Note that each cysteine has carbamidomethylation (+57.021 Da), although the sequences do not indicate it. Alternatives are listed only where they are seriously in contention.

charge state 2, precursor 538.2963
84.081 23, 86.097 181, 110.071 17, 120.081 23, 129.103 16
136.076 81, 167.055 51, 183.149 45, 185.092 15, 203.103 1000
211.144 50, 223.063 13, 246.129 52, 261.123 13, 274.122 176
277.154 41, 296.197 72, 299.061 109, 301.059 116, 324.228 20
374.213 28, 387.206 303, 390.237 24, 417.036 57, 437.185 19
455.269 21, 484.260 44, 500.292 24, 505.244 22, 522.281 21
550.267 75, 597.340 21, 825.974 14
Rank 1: ICLLYPIPS
How sure: 0.99
Also possible: none in contention
Modified residues: only the fixed ones; Chemical formula: C51H82N10O13S; Error: -0.3 ppm; Cleavages seen: 4 of 8; Protein: SH2 domain-containing protein (DPMN_110729, A0A9D4QNB0); Protein positions: 580-588; Species: Dreissena polymorpha; Measured neutral mass: 1074.578 Da; Order not shown by the fragments: I1-C2, Y5-I7, P8-S9
Peak labels: {"y2": 203.103, "b2": 274.122, "b3": 387.206, "b4": 500.292, "y2-H2O": 185.092, "a2": 246.129, "int. PI-CO": 183.149, "int. PI": 211.144, "int. YP": 261.123, "int. LY": 277.154, "int. LLY": 390.237, "int. CLLY": 550.267, "imm(L/I)": 86.097, "imm(Y)": 136.076}

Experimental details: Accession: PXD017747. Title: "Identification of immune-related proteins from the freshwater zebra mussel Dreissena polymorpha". Sample: Dreissena polymorpha. Digestion: trypsin. Instrument = Q Exactive HF.